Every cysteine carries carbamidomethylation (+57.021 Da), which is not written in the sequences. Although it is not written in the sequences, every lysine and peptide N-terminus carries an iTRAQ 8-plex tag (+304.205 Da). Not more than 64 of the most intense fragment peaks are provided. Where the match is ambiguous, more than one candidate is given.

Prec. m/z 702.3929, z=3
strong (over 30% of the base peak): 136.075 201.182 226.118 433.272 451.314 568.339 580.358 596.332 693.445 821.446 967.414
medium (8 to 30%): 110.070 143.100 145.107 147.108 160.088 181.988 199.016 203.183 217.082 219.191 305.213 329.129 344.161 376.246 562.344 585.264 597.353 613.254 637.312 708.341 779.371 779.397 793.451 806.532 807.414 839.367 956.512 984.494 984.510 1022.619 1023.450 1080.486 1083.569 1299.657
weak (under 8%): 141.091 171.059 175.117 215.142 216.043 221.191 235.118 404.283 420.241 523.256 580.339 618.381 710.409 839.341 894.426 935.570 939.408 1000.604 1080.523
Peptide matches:
  AGYPQYVSEILEK 99%
Mods: only the fixed ones
Elemental formula: C83[13C]14H153N21[15N]2O28
Calculated monoisotopic mass: 2104.1666 Da
Error: -4.6 ppm
Taxon: Mus musculus
Order not shown by the fragments: P4-Q5
Peak labels: 451.314 -> y1, 580.358 -> y2, 693.445 -> y3, 806.532 -> y4, 935.570 -> y5, 1022.619 -> y6, 376.246 -> b1, 433.272 -> b2, 596.332 -> b3, 821.446 -> b5, 984.510 -> b6, 1083.569 -> b7, 1299.657 -> b9, 562.344 -> y2-18, 568.339 -> a3, 793.451 -> a5, 956.512 -> a6, 217.082 -> internal SE, 226.118 -> internal PQ, 136.075 -> Imm-Y, 305.213 -> intact tag

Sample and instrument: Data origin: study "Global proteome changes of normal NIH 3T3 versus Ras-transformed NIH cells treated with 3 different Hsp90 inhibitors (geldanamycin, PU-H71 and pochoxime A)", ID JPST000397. Organism of origin: Mus musculus. Conditions of this sample: material: cultured fibroblast cells; time: 24 h treatment; medium: DMEM with 10% fetal bovine serum; mixed in run: normal NIH-3T3 and Ras-transformed NIH-3T3 cells treated with vehicle (DMSO), geldanamycin, PU-H71 or pochoxime A. Digestion protease: trypsin. Data acquired on TripleTOF 5600.